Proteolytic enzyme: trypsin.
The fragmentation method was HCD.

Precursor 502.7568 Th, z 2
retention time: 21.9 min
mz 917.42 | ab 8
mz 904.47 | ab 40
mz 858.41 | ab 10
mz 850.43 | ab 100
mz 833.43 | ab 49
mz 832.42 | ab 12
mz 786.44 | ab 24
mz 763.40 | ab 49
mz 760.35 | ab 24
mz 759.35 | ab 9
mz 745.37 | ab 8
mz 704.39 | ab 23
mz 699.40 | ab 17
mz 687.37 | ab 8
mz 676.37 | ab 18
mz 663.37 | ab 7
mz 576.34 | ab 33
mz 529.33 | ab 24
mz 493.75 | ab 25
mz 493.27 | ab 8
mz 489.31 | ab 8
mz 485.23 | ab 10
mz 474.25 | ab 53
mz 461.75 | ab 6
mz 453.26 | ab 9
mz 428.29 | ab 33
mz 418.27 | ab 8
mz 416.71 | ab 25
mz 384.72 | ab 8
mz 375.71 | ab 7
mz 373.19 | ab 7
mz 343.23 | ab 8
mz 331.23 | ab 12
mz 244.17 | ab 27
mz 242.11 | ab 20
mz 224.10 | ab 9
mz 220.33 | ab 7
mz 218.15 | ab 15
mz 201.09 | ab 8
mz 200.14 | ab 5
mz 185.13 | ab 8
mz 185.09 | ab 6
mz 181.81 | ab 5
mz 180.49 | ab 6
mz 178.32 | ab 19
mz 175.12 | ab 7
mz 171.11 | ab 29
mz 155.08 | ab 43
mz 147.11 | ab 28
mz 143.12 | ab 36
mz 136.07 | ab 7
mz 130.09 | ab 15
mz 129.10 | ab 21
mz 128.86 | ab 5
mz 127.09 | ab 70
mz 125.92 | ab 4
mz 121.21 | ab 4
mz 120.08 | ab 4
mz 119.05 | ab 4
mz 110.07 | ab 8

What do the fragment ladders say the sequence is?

The 2+ precursor at m/z 502.7568 corresponds to a neutral mass of 1003.499 Da.

Reading from the C-terminal end, the y series starts at water plus a proton (19.018):
y1 147.11: +128.09 = K
y2 218.15: +71.04 = A
y3 331.23: +113.08 = L/I
y4 428.29: +97.06 = P
y5 529.33: +101.04 = T
y6 676.37: +147.04 = M(+15.99)
y7 763.40: +87.03 = S
y8 850.43: +87.03 = S
Gap between the last y ion and the whole peptide (MH+): 154.08 = a mass that would fit G + P

The b ions, taken from the N-terminus, build up from a proton (1.007):
b2 155.08: +154.07 = a mass that would fit G + P
b3 242.11: +87.03 = S
b ion 858.41: +616.30 = a gap that this step does not resolve
Gap between the last b ion and the whole peptide (MH+, less water): 128.09 = K

So far the sequence reads <gap 154.07>SSM(+15.99)TPLAK, with masses in place of the unread parts. Leu and Ile weigh the same, so both are written L.

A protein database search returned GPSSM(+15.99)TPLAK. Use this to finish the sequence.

The gap of 154.07 is GP, calculated 154.074.
Calculated mass 1003.501 Da; observed 1003.499 Da.

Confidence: almost certain
Peak identities:
y8	850.43
a2	127.09
y9 2+	474.25
y7	763.40
b2	155.08
y4	428.29
y1	147.11
y8-H2O 2+	416.71
prec-H2O 2+	493.75
y8-CH4SO	786.44
y5	529.33
y1-H2O	129.10
b3	242.11
y6	676.37
y7-CH4SO	699.40
y2	218.15
y1-NH3	130.09
y8-H2O	832.42
y3	331.23
b9	858.41
b3-H2O	224.10
int LA	185.13
int PS	185.09
y2-H2O	200.14